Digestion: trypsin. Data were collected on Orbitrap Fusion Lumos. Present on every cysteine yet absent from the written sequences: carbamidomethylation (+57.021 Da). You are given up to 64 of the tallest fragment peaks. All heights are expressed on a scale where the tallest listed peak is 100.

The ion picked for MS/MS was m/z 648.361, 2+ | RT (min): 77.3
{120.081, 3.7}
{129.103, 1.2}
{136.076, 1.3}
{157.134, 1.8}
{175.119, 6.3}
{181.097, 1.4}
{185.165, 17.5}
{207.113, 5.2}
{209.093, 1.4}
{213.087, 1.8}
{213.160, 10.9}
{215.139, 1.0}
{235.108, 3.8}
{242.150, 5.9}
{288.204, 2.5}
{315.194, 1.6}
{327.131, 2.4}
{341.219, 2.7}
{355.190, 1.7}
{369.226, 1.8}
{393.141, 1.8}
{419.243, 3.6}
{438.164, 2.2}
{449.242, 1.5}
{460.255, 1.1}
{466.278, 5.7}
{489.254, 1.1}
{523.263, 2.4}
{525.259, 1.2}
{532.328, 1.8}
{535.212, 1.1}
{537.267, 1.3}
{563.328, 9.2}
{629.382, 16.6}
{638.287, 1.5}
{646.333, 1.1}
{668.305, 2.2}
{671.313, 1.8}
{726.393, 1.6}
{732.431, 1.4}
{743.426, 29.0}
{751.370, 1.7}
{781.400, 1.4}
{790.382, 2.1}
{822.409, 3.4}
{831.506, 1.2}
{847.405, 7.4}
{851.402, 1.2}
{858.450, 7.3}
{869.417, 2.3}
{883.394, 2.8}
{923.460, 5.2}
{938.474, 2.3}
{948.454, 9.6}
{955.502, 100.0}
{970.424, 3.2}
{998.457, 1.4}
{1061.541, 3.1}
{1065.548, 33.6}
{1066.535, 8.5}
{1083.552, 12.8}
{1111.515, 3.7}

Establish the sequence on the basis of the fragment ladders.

With m/z 648.361 and charge 2+, the precursor has a neutral mass of 1294.707 Da.

We read the y series from the C-terminus, starting from water plus a proton (19.018):
y1 175.119: +156.101 = R
y2 288.204: +113.085 = L/I
y3 419.243: +131.039 = M
y4 532.328: +113.085 = L/I
y5 629.382: +97.054 = P
y6 743.426: +114.044 = N
y7 858.450: +115.024 = D
y8 955.502: +97.052 = P
From the final y ion to the full peptide (MH+): 340.21 = a gap that this step does not resolve

b series (read from the N-terminus; start 1.007, a proton):
b2 213.160: +212.153 = a gap that fits L/I + V (order open)
b3 341.219: +128.059 = Q

Together the steps give (212.153 Da)QPDNPLMLR, with each open stretch written as its mass. L stands for leucine or isoleucine, which have the same mass.

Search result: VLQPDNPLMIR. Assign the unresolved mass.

- VL: calculated 212.152, observed 212.153
Calculated mass 1294.707 Da; observed 1294.707 Da.

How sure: 99%
Marked peaks:
175.119 → y1
185.165 → a2
213.087 → internal-PD
213.160 → b2
242.150 → internal-LQ
288.204 → y2
315.194 → y5^2
327.131 → internal-PDN
341.219 → b3
419.243 → y3
532.328 → y4
537.267 → internal-PDNPL
629.382 → y5
668.305 → internal-PDNPLM
726.393 → y6-NH3
743.426 → y6
858.450 → y7
938.474 → y8-NH3
955.502 → y8
1065.548 → y9-H2O
1066.535 → y9-NH3
Another precursor seems to contribute: SFLTGGSWSPTR/2 at m/z 648.32, with b2 235.108, b4 449.242, y4 460.255, y5 646.333, y7 790.382, y8 847.405, y9 948.454, y10 1061.541